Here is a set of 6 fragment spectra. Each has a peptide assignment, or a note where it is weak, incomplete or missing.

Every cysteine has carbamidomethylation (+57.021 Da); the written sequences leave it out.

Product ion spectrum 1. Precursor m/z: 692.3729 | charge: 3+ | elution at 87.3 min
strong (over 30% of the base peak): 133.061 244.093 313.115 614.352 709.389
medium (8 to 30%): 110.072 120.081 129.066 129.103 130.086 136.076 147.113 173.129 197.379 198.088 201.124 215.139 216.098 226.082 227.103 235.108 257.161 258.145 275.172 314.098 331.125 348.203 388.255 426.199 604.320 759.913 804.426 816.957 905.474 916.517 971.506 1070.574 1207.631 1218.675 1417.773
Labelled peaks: 147.113 is y_1+ +K | 275.172 is y_2+ +Q | 388.255 is y_3+ +I | 614.352 is y_5+ +PE | 971.506 is y_8+ +EID | 1070.574 is y_9+ +V | 1207.631 is y_10+ +H | 604.320 is y_10++ | 1417.773 is y_12+ +PL | 709.389 is y_12++ | 759.913 is y_13++ +T | 916.517 is y_16++ +SLL | 244.093 is b_2+ +N(deam)Q | 331.125 is b_3+ +S | 129.103 is y_1-H2O+ | 130.086 is y_1-NH3+ | 257.161 is y_2-H2O+ | 258.145 is y_2-NH3+ | 226.082 is b_2-H2O+ | 313.115 is b_3-H2O+ | 314.098 is b_3-NH3+ | 426.199 is b_4-H2O+ | 216.098 is a_2+ | 173.129 is int(SL-CO) | 201.124 is int(SL) | 215.139 is int(LT) | 227.103 is int(PE) | 348.203 is int(PLH) | 110.072 is imm. H
Suggested sequence: N(deam)QSLLTPLHVEIDPEIQK, 70%; or NQ(deam)SLLTPLHVEIDPEIQK, 25%
Protein's organism: Homo sapiens

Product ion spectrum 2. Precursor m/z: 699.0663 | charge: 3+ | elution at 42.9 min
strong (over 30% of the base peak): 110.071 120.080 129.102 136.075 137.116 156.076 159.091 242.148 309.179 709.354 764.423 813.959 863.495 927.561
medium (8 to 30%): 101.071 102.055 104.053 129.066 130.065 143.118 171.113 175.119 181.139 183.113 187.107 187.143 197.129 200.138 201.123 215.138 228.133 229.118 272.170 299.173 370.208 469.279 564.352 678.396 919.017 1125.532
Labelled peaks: 927.561 is y_8+ | 564.352 is y_10++ +TV | 678.396 is y_12++ +DL | 764.423 is y_14++ +GD | 813.959 is y_15++ +V | 863.495 is y_16++ +V | 129.066 is b_2+ +AG | 242.148 is b_3+ +I | 370.208 is b_4+ +Q | 469.279 is b_5+ +V | 129.102 is y_1-H2O+ | 200.138 is y_2-H2O+ | 201.123 is y_2-NH3+ | 919.017 is y_17-NH3++ | 101.071 is a_2+ | 299.173 is int(GIQ)
Suggested sequence: AGIQVVGDDLTVTNPKRIAK, 90%
Matched intensity: 40%
Protein's organism: Homo sapiens

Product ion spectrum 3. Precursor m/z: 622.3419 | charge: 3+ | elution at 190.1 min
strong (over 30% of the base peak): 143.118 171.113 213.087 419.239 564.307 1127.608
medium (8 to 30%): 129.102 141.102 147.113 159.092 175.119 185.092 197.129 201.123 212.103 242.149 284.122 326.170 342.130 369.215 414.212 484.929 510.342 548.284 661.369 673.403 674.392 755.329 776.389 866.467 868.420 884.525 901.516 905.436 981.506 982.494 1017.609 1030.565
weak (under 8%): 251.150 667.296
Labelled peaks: 147.113 is y_1+ +K | 510.342 is y_4+ +HLI | 673.403 is y_5+ +Y | 901.516 is y_7+ +DL | 1030.565 is y_8+ +E | 1127.608 is y_9+ +P | 564.307 is y_9++ | 129.102 is y_1-H2O+ | 212.103 is b_2-NH3+ | 242.149 is int(GLA) | 284.122 is int(APD) | 326.170 is int(PDL) | 342.130 is int(PED) | 414.212 is int(LYH) | 667.296 is int(PDLPED)
Suggested sequence: (carb)-KGLAPDLPEDLYHLIK, 90%
Matched intensity: 33%
Protein's organism: Homo sapiens

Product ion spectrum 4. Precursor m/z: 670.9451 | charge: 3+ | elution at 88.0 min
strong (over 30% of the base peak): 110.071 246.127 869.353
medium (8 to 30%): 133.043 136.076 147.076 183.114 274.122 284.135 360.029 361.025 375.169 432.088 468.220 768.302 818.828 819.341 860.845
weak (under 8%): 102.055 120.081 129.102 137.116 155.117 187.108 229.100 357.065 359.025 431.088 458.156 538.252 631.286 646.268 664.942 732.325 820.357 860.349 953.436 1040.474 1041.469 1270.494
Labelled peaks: 147.076 is y_1+ +Q | 284.135 is y_2+ +H | 468.220 is y_4+ +PS | 631.286 is y_5+ +Y | 732.325 is y_6+ +T | 646.268 is y_11++ | 768.302 is y_13++ +DE | 818.828 is y_14++ +T | 869.353 is y_15++ +T | 274.122 is b_2+ +CL | 375.169 is b_3+ +T | 860.349 is y_15-H2O++ | 860.845 is y_15-NH3++ | 133.043 is a_1+ | 246.127 is a_2+ | 664.942 is parent-H2O+++ | 102.055 is imm. E | 110.071 is imm. H | 136.076 is imm. Y
Suggested sequence: CLTTDEYDGHSTYPSHQ, 99%
Matched intensity: 69%
Protein's organism: Homo sapiens

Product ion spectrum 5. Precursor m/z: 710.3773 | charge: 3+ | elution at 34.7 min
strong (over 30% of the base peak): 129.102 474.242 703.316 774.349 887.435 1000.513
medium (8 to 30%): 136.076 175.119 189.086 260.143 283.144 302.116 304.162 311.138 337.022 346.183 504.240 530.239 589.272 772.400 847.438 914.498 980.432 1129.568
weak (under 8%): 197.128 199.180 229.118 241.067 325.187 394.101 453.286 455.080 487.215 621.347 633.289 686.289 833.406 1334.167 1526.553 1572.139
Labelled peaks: 175.119 is y_1+ +R | 346.183 is y_3+ +GN | 474.242 is y_4+ +Q | 589.272 is y_5+ +D | 703.316 is y_6+ +N | 774.349 is y_7+ +A | 887.435 is y_8+ +I | 1000.513 is y_9+ +I | 1129.568 is y_10+ +E | 686.289 is y_6-NH3+ | 229.118 is int(VE)
Suggested sequence: (carb)-VGVFKNGRVEIIANDQGNR, 99%
Matched intensity: 51%
Protein's organism: Homo sapiens

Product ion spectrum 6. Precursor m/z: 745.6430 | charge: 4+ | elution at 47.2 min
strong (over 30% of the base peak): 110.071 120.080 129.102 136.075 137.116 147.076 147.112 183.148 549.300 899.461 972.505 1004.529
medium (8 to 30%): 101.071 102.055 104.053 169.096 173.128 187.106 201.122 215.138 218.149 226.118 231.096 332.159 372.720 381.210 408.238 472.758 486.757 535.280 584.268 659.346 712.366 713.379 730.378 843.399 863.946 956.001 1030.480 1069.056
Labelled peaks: 147.112 is y_1+ +K | 218.149 is y_2+ +A | 381.210 is y_3+ +Y | 549.300 is y_5+ +PA | 712.366 is y_6+ +Y | 843.399 is y_7+ +M | 863.946 is y_15++ | 899.461 is y_16++ +A | 956.001 is y_17++ +I | 1004.529 is y_18++ +P | 1069.056 is y_19++ +E | 659.346 is b_6+ | 972.505 is b_9+ +LAE | 486.757 is b_9++ | 535.280 is b_10++ +P | 129.102 is y_1-H2O+ | 201.122 is y_2-NH3+ | 169.096 is int(PA) | 231.096 is int(TE) | 332.159 is int(YPA) | 102.055 is imm. E | 104.053 is imm. M | 136.075 is imm. Y
Suggested sequence: RSGKTELAEPIAIRPTSETVMYPAYAK, 90%
Matched intensity: 63%
Protein's organism: Homo sapiens

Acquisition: The analysed material came from Homo sapiens. The peptide ions were fragmented by HCD.